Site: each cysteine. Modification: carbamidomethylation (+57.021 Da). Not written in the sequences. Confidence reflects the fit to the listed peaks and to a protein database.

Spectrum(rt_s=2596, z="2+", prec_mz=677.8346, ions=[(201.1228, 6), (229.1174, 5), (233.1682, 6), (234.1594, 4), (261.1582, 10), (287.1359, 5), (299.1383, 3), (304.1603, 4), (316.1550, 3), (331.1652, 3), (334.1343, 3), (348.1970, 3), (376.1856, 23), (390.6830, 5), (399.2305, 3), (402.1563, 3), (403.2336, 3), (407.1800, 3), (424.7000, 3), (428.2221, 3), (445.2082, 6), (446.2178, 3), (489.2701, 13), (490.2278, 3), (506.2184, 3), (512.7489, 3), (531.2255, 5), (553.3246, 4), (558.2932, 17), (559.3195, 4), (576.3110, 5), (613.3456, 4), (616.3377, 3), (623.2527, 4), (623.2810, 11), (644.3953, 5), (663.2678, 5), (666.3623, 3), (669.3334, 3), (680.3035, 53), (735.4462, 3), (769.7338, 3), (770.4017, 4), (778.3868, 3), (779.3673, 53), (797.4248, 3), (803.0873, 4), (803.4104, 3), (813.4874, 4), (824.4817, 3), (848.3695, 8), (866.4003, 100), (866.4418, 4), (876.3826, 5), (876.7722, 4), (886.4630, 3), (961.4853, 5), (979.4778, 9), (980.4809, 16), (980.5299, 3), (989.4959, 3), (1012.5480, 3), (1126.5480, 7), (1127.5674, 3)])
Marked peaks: 201.1228 = a2 | 229.1174 = b2 | 261.1582 = LF internal | 287.1359 = y2-NH3 | 304.1603 = y2 | 348.1970 = a3 | 376.1856 = b3 | 402.1563 = y3-NH3 | 424.7000 = y8-H2O++ | 489.2701 = b4 | 558.2932 = b5-H2O | 576.3110 = b5 | 623.2810 = y5 | 663.2678 = y6-NH3 | 669.3334 = prec-NH3++ | 680.3035 = y6 | 779.3673 = y7 | 866.4003 = y8 | 961.4853 = y9-H2O | 979.4778 = y9 | 1126.5480 = y10
Best match: DLFLSVGGFDER (prob. 0.99)
Elemental formula: C61H91N15O20
Theoretical neutral mass: 1353.6565 Da
Precursor mass error: -1.4 ppm
Share of listed intensity explained: 67%
Cleavages seen: 7 of 11
Source protein: Glycosyltransferase (CCNA_03747, A0A0H3CCD2)
Location: 180-191
Organism: Caulobacter vibrioides

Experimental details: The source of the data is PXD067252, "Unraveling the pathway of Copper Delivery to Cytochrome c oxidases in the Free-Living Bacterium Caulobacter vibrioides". Sample source (organism): Caulobacter vibrioides NA1000. Experimental condition: strain: NA1000; material: whole cells. The digestion used trypsin. The spectra were recorded on timsTOF Pro.